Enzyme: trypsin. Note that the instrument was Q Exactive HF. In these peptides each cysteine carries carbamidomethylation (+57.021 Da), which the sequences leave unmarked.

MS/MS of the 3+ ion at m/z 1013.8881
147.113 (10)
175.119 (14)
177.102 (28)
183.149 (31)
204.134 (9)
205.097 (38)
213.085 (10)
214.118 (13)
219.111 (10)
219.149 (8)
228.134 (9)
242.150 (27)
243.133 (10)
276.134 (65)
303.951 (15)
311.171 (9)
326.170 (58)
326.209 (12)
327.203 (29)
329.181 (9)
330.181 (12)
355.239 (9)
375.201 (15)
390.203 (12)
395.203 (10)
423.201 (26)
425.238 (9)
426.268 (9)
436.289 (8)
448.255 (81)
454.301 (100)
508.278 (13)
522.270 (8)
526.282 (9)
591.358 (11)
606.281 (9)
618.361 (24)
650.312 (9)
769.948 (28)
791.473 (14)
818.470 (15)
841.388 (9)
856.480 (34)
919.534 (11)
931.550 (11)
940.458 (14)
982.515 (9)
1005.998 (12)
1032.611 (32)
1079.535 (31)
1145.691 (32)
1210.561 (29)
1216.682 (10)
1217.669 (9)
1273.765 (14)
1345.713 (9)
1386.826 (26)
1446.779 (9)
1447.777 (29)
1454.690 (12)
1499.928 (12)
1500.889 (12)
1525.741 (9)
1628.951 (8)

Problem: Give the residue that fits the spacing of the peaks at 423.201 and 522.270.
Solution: The two peaks differ by 99.069; this matches valine (V), residue mass 99.068.

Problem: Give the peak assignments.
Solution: 147.11 y1+, 454.30 y4+, 591.36 y5+, 791.47 y7+, 919.53 y8+, 1032.61 y9+, 1145.69 y10+, 1273.77 y11+, 1499.93 y13+, 205.10 b2+, 276.13 b3+, 423.20 b4+, 522.27 b5+, 436.29 y4-H2O+, 177.10 a2+, 311.17 internal QLS-H2O, 329.18 internal QLS, 375.20 internal FVQ

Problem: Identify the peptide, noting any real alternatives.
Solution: GFAFVQLSSAMDASQLLQILQSLHPPLK 99%

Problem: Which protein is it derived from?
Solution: RNA-binding protein 5 (RBM5, P52756), residues 275 to 302.

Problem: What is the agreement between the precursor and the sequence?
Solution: The m/z should be 1013.8827 in theory, so the error is +5.3 ppm.